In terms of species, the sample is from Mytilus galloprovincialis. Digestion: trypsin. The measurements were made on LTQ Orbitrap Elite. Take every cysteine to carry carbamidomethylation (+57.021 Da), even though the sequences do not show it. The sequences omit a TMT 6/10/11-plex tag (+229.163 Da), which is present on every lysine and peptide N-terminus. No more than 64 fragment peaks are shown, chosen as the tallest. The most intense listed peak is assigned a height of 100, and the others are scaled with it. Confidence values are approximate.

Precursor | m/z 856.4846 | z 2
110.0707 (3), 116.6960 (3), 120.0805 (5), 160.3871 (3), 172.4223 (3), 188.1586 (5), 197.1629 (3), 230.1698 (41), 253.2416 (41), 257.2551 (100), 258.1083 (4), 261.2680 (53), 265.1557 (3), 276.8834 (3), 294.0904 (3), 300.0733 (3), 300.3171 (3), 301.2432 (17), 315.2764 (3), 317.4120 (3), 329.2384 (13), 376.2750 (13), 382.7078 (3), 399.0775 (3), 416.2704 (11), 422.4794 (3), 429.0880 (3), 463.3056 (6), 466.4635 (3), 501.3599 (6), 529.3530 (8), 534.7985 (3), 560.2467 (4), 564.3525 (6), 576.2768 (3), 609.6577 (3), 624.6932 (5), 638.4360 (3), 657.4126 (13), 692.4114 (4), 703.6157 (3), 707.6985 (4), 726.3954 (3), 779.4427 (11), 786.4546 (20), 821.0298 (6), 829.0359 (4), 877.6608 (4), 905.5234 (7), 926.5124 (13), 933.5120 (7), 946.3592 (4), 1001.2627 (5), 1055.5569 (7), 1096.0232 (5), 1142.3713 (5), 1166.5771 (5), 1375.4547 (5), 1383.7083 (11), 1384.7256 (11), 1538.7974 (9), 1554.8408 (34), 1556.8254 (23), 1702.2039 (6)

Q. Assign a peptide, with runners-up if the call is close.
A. VSLQEFSQTSK (confident)

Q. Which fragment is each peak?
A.
mz,ion
120.08,imm. F
230.17,tag ion
301.24,a1
329.24,b1
376.28,y1
416.27,b2
463.31,y2
501.36,a3
529.35,b3
564.35,y3
657.41,b4
692.41,y4
779.44,y5
786.45,b5
905.52,a6
926.51,y6
933.51,b6
1055.56,y7
1166.58,y8-NH3